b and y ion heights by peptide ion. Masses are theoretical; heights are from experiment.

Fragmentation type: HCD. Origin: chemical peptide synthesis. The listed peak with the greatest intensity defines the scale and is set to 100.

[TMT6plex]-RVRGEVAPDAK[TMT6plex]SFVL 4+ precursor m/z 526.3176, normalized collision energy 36
• 624.700 — 100.0 = b13+++
• 575.677 — 91.0 = b12+++
• 546.667 — 49.0 = b11+++
• 605.349 — 31.0 = b9++
• 499.309 — 24.0 = b7++
• 657.723 — 17.0 = b14+++
• 403.902 — 16.0 = b9+++
• 231.170 — 13.0 = y2
• 132.102 — 12.0 = y1
• 333.208 — 7.0 = b7+++
• 427.581 — 7.0 = b10+++
• 414.256 — 5.0 = b5++
• 463.790 — 4.0 = b6++
• 365.559 — 2.0 = b8+++
• 386.271 — 2.0 = b1
• 640.867 — 2.0 = b10++
• 276.506 — 1.0 = b5+++
• 465.271 — 1.0 = y4

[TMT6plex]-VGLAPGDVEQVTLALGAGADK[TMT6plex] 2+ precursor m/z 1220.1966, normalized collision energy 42
• 499.344 — 100.0 = b3
• 386.260 — 83.0 = b2
• 376.276 — 80.0 = y1
• 570.381 — 69.0 = b4
• 329.239 — 35.0 = b1
• 839.482 — 30.0 = b7
• 747.420 — 28.0 = y6
• 619.361 — 19.0 = y4
• 860.504 — 15.0 = y7
• 491.303 — 14.0 = y2
• 931.541 — 13.0 = y8
• 690.398 — 10.0 = y5
• 1067.593 — 8.0 = b9
• 562.340 — 7.0 = y3
• 1145.673 — 7.0 = y10
• 938.551 — 6.0 = b8
• 1195.652 — 6.0 = b10
• 1044.625 — 5.0 = y9
• 724.456 — 2.0 = b6
• 1244.741 — 2.0 = y11
• 1294.720 — 2.0 = b11
• 1395.768 — 2.0 = b12
• 667.434 — 1.0 = b5

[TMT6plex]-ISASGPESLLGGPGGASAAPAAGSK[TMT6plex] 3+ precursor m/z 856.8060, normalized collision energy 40
• 759.456 — 100.0 = y6
• 958.504 — 44.0 = b8
• 376.276 — 34.0 = y1
• 645.377 — 34.0 = b5
• 591.366 — 30.0 = y4
• 1071.588 — 29.0 = b9
• 520.329 — 28.0 = y3
• 830.493 — 25.0 = y7
• 871.472 — 23.0 = b7
• 588.355 — 22.0 = b4
• 343.254 — 21.0 = b1
• 662.403 — 18.0 = y5
• 1184.672 — 17.0 = b10
• 1241.694 — 17.0 = b11
• 1298.715 — 17.0 = b12
• 501.323 — 14.0 = b3
• 430.286 — 13.0 = b2
• 988.562 — 13.0 = y9
• 463.308 — 12.0 = y2
• 901.530 — 11.0 = y8
• 1059.600 — 6.0 = y10
• 1270.695 — 5.0 = y13

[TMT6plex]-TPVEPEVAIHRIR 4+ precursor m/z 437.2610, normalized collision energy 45
• 331.218 — 100.0 = b1
• 527.339 — 26.0 = b3
• 175.119 — 18.0 = y1
• 432.780 — 11.0 = y7++
• 497.301 — 9.0 = y8++
• 545.828 — 8.0 = y9++
• 288.203 — 7.0 = y2
• 383.246 — 7.0 = y6++
• 291.185 — 4.0 = y4++
• 428.271 — 4.0 = b2
• 581.363 — 4.0 = y4
• 347.727 — 3.0 = y5++
• 656.382 — 3.0 = b4
• 444.304 — 2.0 = y3
• 694.447 — 2.0 = y5
• 765.484 — 2.0 = y6

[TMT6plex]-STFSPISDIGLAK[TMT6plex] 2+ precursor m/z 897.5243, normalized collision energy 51
• 317.202 — 100.0 = b1
• 418.250 — 93.0 = b2
• 565.318 — 42.0 = b3
• 376.276 — 36.0 = y1
• 652.350 — 34.0 = b4
• 447.313 — 24.0 = y2
• 617.418 — 10.0 = y4
• 560.397 — 5.0 = y3
• 730.502 — 4.0 = y5
• 1064.546 — 4.0 = b8
• 749.403 — 2.0 = b5
• 862.487 — 2.0 = b6
• 932.561 — 1.0 = y7

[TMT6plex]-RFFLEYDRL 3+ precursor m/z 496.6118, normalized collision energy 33
• 600.816 — 100.0 = b7++
• 695.336 — 46.0 = y5
• 461.771 — 44.0 = b5++
• 288.203 — 42.0 = y2
• 566.293 — 40.0 = y4
• 543.303 — 16.0 = b6++
• 808.420 — 14.0 = y6
• 193.639 — 11.0 = b1++
• 397.250 — 10.0 = b4++
• 403.230 — 10.0 = y3
• 340.708 — 9.0 = b3++
• 132.102 — 6.0 = y1
• 267.173 — 5.0 = b2++
• 955.488 — 4.0 = y7
• 1102.557 — 3.0 = y8
• 283.650 — 2.0 = y4++
• 386.271 — 2.0 = b1
• 404.714 — 2.0 = y6++
• 793.492 — 2.0 = b4
• 922.535 — 2.0 = b5

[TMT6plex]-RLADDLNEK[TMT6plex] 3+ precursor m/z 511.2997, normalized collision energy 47
• 400.727 — 100.0 = b5++
• 343.213 — 67.0 = b4++
• 376.276 — 52.0 = y1
• 800.446 — 24.0 = b5
• 505.318 — 23.0 = y2
• 619.361 — 23.0 = y3
• 193.639 — 17.0 = b1++
• 386.271 — 14.0 = b1
• 685.419 — 11.0 = b4
• 732.445 — 8.0 = y4
• 285.700 — 6.0 = b3++
• 250.181 — 5.0 = b2++
• 514.290 — 5.0 = b7++
• 570.393 — 4.0 = b3
• 457.269 — 3.0 = b6++
• 913.530 — 3.0 = b6
• 847.472 — 2.0 = y5
• 1027.573 — 2.0 = b7

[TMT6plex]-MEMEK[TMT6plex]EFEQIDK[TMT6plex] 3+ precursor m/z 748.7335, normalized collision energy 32
• 747.932 — 100.0 = y8++
• 376.276 — 59.0 = y1
• 934.962 — 59.0 = b11++
• 756.878 — 26.0 = b8++
• 820.907 — 25.0 = b9++
• 877.974 — 25.0 = y10++
• 618.822 — 24.0 = b6++
• 877.449 — 18.0 = b10++
• 491.303 — 17.0 = y2
• 692.356 — 17.0 = b7++
• 942.495 — 16.0 = y11++
• 732.445 — 15.0 = y4
• 604.387 — 13.0 = y3
• 490.253 — 12.0 = b2
• 750.336 — 12.0 = b4
• 554.301 — 8.0 = b5++
• 861.488 — 8.0 = y5
• 812.453 — 6.0 = y9++
• 1137.599 — 6.0 = y7
• 361.211 — 5.0 = b1
• 621.294 — 4.0 = b3

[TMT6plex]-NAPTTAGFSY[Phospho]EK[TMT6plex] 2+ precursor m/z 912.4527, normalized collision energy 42
• 344.213 — 100.0 = b1
• 415.250 — 47.0 = b2
• 376.276 — 33.0 = y1
• 505.318 — 11.0 = y2
• 714.398 — 9.0 = b5
• 835.380 — 9.0 = y4
• 1039.470 — 9.0 = y6
• 613.351 — 8.0 = b4
• 842.457 — 7.0 = b7
• 785.435 — 6.0 = b6
• 748.348 — 5.0 = y3
• 982.448 — 4.0 = y5
• 1110.507 — 4.0 = y7
• 512.303 — 3.0 = b3
• 989.525 — 3.0 = b8
• 1211.555 — 3.0 = y8
• 1409.655 — 3.0 = y10
• 1076.557 — 2.0 = b9
• 1312.602 — 2.0 = y9

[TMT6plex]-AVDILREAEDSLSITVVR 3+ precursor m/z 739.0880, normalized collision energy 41
• 515.303 — 100.0 = b3
• 175.119 — 79.0 = y1
• 671.364 — 66.0 = b10++
• 874.536 — 64.0 = y8
• 628.387 — 47.0 = b4
• 814.938 — 41.0 = b13++
• 714.880 — 38.0 = b11++
• 850.981 — 37.0 = y15++
• 301.207 — 23.0 = b1
• 674.420 — 22.0 = y6
• 400.276 — 19.0 = b2
• 741.471 — 16.0 = b5
• 771.422 — 16.0 = b12++
• 989.563 — 16.0 = y9
• 1318.685 — 12.0 = y12
• 274.187 — 11.0 = y2
• 474.303 — 11.0 = y4
• 449.290 — 10.0 = b6++
• 613.851 — 10.0 = b9++
• 1189.642 — 10.0 = y11
• 871.480 — 9.0 = b14++
• 908.494 — 7.0 = y16++
• 922.004 — 7.0 = b15++
• 373.256 — 6.0 = y3
• 1118.605 — 6.0 = y10
• 513.811 — 5.0 = b7++
• 587.388 — 5.0 = y5
• 787.504 — 5.0 = y7
• 1021.073 — 5.0 = b17++

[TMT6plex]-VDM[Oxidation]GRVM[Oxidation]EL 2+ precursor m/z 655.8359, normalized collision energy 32
• 444.266 — 100.0 = b2
• 648.322 — 58.0 = b4
• 329.239 — 35.0 = b1
• 590.289 — 26.0 = b8++
• 402.715 — 19.0 = b5++
• 867.406 — 16.0 = y7
• 804.424 — 11.0 = b5
• 408.180 — 10.0 = y3
• 720.371 — 8.0 = y6
• 525.767 — 6.0 = b7++
• 982.433 — 6.0 = y8
• 452.250 — 5.0 = b6++
• 261.145 — 4.0 = y2
• 132.102 — 3.0 = y1
• 507.248 — 3.0 = y4
• 663.349 — 2.0 = y5

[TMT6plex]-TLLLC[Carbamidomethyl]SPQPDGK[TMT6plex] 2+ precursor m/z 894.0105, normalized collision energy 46
• 444.302 — 100.0 = b2
• 331.218 — 96.0 = b1
• 433.297 — 71.0 = y2
• 557.386 — 70.0 = b3
• 645.377 — 37.0 = y4
• 670.470 — 22.0 = b4
• 376.276 — 11.0 = y1
• 830.501 — 7.0 = b5
• 548.324 — 6.0 = y3
• 870.488 — 4.0 = y6
• 917.533 — 2.0 = b6
• 773.435 — 1.0 = y5
• 957.520 — 1.0 = y7

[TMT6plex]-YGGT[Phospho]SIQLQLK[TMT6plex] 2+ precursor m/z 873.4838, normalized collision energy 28
• 376.276 — 100.0 = y1
• 1058.677 — 81.0 = y7
• 489.360 — 47.0 = y2
• 393.234 — 44.0 = b1
• 617.418 — 40.0 = y3
• 858.561 — 39.0 = y5
• 730.502 — 28.0 = y4
• 507.276 — 18.0 = b3
• 888.407 — 17.0 = b6
• 971.645 — 16.0 = y6
• 688.290 — 15.0 = b4
• 450.255 — 12.0 = b2
• 1016.465 — 12.0 = b7
• 1257.608 — 12.0 = b9
• 1353.734 — 11.0 = y10
• 1370.692 — 10.0 = b10
• 1129.549 — 9.0 = b8
• 1296.713 — 5.0 = y9

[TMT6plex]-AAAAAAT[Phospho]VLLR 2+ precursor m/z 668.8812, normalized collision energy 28
• 500.355 — 100.0 = y4
• 175.119 — 71.0 = y1
• 401.287 — 52.0 = y3
• 301.207 — 40.0 = b1
• 288.203 — 35.0 = y2
• 372.244 — 31.0 = b2
• 656.393 — 27.0 = b6
• 443.282 — 23.0 = b3
• 514.319 — 22.0 = b4
• 585.356 — 18.0 = b5
• 1162.643 — 12.0 = b10
• 1049.559 — 9.0 = b9
• 1036.555 — 7.0 = y10